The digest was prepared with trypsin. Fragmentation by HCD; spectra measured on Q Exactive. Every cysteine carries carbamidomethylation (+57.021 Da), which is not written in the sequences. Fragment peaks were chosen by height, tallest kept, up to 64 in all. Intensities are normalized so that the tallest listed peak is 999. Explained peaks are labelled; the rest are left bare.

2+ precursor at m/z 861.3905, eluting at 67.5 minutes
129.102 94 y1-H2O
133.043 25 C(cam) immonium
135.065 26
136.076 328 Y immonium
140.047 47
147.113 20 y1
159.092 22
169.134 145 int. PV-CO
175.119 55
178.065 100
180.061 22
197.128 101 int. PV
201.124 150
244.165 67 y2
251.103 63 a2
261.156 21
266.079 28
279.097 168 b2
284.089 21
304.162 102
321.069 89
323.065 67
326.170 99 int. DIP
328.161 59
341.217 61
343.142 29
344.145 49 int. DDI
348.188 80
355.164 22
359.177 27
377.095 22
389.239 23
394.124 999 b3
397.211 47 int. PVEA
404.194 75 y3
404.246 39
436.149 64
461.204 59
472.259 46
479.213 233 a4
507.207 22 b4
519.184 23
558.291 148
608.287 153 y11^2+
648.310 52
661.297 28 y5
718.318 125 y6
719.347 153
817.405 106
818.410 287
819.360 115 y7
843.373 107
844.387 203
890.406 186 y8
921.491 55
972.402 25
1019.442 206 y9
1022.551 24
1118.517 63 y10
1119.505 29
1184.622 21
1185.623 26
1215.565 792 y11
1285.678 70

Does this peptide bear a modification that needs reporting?
No reportable modification.

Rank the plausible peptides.
YDDIPVEATGQECPK
Confidence: 99%

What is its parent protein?
RNA helicase (NEMVEDRAFT_v1g235676, A7SM49), residues 175 to 189.

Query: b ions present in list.
b2, b3 and b4.

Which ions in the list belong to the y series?
y1, y2, y3, y5, y6, y7, y8, y9, y10 and y11.